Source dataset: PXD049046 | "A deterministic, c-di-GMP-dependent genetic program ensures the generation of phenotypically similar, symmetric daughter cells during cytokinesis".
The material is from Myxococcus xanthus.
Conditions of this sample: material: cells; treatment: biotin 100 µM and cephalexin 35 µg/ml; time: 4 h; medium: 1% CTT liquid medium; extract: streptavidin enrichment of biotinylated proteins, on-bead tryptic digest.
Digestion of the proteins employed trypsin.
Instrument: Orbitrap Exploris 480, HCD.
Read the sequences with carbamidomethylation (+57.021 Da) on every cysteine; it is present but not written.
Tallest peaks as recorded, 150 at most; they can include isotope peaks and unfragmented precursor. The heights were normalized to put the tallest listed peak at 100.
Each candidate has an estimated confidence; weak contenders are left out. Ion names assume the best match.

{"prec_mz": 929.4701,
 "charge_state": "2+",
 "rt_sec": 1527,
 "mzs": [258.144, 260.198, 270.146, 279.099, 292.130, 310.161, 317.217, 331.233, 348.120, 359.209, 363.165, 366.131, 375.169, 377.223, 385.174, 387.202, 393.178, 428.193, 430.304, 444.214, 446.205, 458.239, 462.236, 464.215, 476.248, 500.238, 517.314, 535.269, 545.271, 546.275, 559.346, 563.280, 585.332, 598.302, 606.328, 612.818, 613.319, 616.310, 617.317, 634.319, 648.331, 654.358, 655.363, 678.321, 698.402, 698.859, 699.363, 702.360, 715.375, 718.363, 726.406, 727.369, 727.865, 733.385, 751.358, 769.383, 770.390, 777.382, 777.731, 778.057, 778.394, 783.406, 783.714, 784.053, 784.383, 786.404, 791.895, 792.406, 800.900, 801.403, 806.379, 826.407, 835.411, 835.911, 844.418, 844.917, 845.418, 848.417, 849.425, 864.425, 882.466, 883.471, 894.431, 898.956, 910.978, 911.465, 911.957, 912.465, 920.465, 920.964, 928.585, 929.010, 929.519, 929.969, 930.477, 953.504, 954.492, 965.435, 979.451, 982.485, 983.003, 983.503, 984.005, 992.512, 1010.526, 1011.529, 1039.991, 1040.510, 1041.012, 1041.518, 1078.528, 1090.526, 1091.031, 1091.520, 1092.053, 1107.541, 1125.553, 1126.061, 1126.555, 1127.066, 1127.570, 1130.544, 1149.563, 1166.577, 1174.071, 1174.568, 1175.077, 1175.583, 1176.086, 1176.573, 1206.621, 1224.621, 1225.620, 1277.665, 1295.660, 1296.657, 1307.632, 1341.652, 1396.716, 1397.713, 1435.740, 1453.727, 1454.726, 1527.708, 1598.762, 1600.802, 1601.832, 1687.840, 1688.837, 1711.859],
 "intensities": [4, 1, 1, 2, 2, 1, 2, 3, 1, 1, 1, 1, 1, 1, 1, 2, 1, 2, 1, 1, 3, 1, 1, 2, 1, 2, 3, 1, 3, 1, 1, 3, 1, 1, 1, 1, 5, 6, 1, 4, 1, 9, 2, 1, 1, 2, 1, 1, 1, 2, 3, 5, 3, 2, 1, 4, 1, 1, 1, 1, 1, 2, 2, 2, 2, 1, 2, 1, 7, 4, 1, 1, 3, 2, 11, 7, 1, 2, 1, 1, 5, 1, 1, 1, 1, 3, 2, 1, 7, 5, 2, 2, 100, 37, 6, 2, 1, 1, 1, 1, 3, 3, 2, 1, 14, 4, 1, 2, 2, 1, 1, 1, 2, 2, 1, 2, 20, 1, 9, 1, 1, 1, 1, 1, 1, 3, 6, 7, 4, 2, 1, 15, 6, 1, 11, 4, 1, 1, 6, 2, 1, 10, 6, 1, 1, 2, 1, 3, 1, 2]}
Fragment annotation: 260.198 y2, 331.233 y3, 654.358 y6, 769.383 y7, 882.466 y8, 953.504 y9, 1010.526 y10, 1125.553 y11, 1224.621 y12, 612.818 y12^2+, 1295.660 y13, 648.331 y13^2+, 1396.716 y14, 698.859 y14^2+, 1453.727 y15, 727.369 y15^2+, 1600.802 y16, 800.900 y16^2+, 1687.840 y17, 844.418 y17^2+, 258.144 b3, 462.236 b5, 563.280 b6, 634.319 b7, 733.385 b8, 848.417 b9, 1341.652 b14, 1527.708 b16, 1598.762 b17, 992.512 y10-H2O, 1107.541 y11-H2O, 1206.621 y12-H2O, 1277.665 y13-H2O, 718.363 y15-H2O^2+, 791.895 y16-H2O^2+, 835.411 y17-H2O^2+, 387.202 b4-H2O, 545.271 b6-H2O, 616.310 b7-H2O, 715.375 b8-H2O, 606.328 a7, 920.465 precursor-H2O^2+, 292.130 int. SFG, 393.178 int. SFGT, 546.275 b6-H2O 13C, 617.317 b7-H2O 13C, 655.363 y6 13C, 699.363 y14^2+ 13C, 727.865 y15^2+ 13C, 770.390 y7 13C, 801.403 y16^2+ 13C, 835.911 y17-H2O^2+ 13C, 844.917 y17^2+ 13C, 845.418 y17^2+ 13C2, 849.425 b9 13C, 883.471 y8 13C, 920.964 precursor-H2O^2+ 13C, 1011.529 y10 13C, 1126.555 y11 13C, 1225.620 y12 13C, 1296.657 y13 13C, 1397.713 y14 13C, 1454.726 y15 13C, 1688.837 y17 13C
Candidates, best first:
1. AVSFGTAVDGALDHGEALK	99%
Molecular formula: C81H128N22O28 | Precursor error: -0.6 ppm | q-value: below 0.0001 | Order not shown by the fragments: A1-V2, G15-E16, L18-K19